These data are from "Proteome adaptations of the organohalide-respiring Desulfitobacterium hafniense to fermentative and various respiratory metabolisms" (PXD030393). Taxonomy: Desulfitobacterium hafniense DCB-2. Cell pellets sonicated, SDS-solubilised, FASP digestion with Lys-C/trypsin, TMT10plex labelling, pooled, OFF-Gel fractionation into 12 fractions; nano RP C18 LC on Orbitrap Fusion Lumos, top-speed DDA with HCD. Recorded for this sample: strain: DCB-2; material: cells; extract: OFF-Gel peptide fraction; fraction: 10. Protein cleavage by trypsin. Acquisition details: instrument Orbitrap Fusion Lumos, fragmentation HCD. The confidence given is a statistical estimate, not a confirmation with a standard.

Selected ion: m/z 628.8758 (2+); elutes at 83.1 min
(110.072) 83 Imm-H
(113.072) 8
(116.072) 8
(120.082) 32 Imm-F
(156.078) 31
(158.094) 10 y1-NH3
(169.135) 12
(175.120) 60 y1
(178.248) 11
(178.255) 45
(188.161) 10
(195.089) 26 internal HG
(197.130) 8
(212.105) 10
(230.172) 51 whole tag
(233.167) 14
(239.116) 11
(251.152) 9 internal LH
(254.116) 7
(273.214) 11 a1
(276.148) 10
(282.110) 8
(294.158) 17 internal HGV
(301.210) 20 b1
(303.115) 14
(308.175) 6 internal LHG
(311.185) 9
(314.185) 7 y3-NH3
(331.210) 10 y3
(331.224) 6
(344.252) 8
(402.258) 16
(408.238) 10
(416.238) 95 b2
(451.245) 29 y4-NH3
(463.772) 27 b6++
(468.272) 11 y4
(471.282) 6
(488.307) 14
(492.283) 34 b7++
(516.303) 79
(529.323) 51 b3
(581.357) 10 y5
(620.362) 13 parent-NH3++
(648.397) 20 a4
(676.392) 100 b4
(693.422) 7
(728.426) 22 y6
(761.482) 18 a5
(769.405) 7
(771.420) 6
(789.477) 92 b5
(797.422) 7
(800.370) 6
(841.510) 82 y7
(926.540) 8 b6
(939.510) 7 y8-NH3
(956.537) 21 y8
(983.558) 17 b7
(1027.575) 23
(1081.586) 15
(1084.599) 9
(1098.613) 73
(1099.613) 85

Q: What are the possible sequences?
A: [+229.1629]-ADIFLHGVR (99%)

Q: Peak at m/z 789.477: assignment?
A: At m/z 789.477 the ion is b5, which denotes the first 5 residues (ADIFL), charge 1+.

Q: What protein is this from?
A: UvrABC system protein A (Dhaf_2265, B8FST5), residues 2 to 10.

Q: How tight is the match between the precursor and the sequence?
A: The computed m/z is 628.8693; the error is therefore +10.4 ppm.